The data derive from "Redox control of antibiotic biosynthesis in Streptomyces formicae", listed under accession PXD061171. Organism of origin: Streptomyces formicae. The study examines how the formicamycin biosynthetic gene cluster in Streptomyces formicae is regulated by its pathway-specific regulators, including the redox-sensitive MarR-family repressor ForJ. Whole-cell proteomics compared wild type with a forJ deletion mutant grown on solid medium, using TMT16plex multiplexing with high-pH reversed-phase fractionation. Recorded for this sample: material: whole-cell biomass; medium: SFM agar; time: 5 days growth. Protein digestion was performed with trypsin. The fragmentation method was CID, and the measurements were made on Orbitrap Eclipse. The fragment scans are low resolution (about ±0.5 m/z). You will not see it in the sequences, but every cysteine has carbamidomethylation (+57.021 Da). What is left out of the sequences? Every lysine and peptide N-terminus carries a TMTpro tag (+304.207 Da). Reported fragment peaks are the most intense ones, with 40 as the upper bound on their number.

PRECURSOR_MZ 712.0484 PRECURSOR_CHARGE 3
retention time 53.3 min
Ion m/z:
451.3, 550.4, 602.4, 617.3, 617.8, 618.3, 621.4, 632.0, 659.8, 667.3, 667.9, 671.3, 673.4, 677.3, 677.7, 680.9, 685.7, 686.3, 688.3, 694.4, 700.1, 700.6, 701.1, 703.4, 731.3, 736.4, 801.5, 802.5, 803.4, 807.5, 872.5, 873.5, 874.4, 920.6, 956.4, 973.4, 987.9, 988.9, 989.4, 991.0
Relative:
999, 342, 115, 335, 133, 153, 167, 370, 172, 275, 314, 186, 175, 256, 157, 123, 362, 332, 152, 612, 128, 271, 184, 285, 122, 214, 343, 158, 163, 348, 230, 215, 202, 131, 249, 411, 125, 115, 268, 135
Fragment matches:
632.0 b10++
801.5 y8+
617.3 b4+
667.3 b11++
872.5 y9+
673.4 y7+
802.5 y8+ M+1
731.3 b12++
602.4 y6+
Putative peptide: GIAAYSSGNHAQATALAAR
How sure: fairly high, 90%
Monoisotopic mass: 2133.1252 Da
Precursor mass error: -0.8 ppm
Intensity explained: 21%
Bonds covered: 5 of 18
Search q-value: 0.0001
Protein: threonine ammonia-lyase (KY5_0977, A0A291Q3D2)
Location: 75-93